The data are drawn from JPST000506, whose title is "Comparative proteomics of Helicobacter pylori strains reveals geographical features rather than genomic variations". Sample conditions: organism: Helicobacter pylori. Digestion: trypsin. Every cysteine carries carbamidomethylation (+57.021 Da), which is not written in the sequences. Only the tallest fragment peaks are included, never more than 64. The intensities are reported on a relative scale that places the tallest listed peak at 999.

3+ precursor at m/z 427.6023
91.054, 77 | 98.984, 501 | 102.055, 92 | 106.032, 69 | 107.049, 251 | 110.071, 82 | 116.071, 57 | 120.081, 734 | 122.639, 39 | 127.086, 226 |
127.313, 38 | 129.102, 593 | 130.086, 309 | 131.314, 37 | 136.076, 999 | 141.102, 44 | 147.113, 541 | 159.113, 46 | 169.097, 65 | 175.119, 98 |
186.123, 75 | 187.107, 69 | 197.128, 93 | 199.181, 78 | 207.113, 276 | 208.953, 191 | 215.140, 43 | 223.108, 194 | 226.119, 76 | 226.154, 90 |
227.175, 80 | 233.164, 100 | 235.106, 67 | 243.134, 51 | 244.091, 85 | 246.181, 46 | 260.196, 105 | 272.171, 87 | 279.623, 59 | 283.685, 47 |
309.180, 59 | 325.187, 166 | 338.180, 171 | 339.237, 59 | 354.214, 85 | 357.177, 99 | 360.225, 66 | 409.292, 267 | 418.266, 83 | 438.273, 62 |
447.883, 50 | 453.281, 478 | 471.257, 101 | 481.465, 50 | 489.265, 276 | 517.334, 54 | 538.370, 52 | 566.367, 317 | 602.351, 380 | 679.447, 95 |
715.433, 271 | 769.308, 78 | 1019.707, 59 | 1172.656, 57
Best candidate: KPQVLLLENVK (very strong)
Modifications: none
Molecular formula: C59H105N15O16
Monoisotopic mass: 1279.7864 Da
Precursor error: -1.0 ppm
Matched intensity: 41%
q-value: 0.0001
Observed mass: 1279.785 Da
Peak assignments: 129.102: y1-H2O+, 147.113: y1+, 453.281: b4+, 602.351: y5+, 566.367: b5+, 130.086: y1-NH3+, 489.265: y4+, 715.433: y6+, 325.187: int PQV, 471.257: y4-H2O+, 357.177: int LEN, 679.447: b6+, 102.055: immonium E, 226.154: b2+, 354.214: b3+, 360.225: y3+, 169.097: b3-NH3++, 438.273: int PQVL, 538.370: a5+, 283.685: b5++, 246.181: y2+